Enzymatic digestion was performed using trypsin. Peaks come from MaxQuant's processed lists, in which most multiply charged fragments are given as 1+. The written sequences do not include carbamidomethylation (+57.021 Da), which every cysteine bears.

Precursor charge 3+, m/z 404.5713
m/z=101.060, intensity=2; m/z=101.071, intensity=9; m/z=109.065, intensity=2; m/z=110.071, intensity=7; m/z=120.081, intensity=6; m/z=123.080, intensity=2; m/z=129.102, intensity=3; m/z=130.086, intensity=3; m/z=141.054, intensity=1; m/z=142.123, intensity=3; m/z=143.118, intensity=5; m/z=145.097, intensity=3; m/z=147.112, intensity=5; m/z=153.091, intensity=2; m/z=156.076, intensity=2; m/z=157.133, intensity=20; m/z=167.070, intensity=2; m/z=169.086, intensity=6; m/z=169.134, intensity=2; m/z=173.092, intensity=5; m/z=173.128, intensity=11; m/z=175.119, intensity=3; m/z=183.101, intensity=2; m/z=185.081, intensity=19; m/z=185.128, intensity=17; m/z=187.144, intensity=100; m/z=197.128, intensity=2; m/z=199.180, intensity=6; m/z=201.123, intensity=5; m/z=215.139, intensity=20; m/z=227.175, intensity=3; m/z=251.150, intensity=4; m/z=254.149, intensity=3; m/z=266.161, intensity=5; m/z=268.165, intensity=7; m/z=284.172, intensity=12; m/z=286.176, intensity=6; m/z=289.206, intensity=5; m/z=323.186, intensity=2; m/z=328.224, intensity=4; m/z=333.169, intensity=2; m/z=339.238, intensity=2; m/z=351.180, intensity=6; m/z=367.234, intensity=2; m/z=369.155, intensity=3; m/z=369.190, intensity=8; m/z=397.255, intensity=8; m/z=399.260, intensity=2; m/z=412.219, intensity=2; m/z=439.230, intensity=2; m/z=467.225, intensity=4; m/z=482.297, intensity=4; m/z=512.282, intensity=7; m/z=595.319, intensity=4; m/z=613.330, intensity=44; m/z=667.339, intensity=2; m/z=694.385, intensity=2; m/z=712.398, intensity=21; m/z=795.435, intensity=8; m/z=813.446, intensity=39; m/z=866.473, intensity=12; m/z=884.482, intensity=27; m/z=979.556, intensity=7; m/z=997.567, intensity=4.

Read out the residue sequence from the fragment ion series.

A neutral mass of 1210.692 Da follows from the precursor at m/z 404.5713 with charge 3+.

y ions: C-terminus first, starting mass water plus a proton (19.018):
y1 147.112: +128.094 = K
y2 284.172: +137.060 = H
y3 397.255: +113.083 = L/I
y4 512.282: +115.027 = D
y5 613.330: +101.048 = T
y6 712.398: +99.068 = V
y7 813.446: +101.048 = T
y8 884.482: +71.036 = A
y9 997.567: +113.085 = L/I
The gap from the last y ion to the whole peptide (MH+) is 214.13, which corresponds to a gap, perhaps L/I + T

Beginning at a proton (1.007), read the b ions from the N-terminus:
b2 215.139: +214.132 = a gap, perhaps L/I + T
b3 328.224: +113.085 = L/I
b4 399.260: +71.036 = A

That gives [214.132 Da]LATVTDLHK; these steps do not settle the rest. L stands for leucine or isoleucine, which have the same mass.

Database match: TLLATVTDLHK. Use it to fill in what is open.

TL weighs 214.132, for the gap of 214.132.
The peptide's calculated mass is 1210.692 Da.

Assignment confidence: secure
Labelled peaks:
ion	m/z
imm. H	110.071
y1-H2O	129.102
y1-NH3	130.086
int AT-CO	145.097
y1	147.112
int LA-CO	157.133
int AT	173.092
int TV-CO	173.128
int LA	185.128
a2	187.144
b2-H2O	197.128
int LL-CO	199.180
int TV	201.123
b2	215.139
int LL	227.175
int LH	251.150
y2-H2O	266.161
int LAT-H2O	268.165
y2	284.172
int LAT	286.176
b3	328.224
y3	397.255
b4	399.260
int TDLH	467.225
b5-H2O	482.297
y4	512.282
y5-H2O	595.319
y5	613.330
y6-H2O	694.385
y6	712.398
y7-H2O	795.435
y7	813.446
y8-H2O	866.473
y8	884.482
y9-H2O	979.556
y9	997.567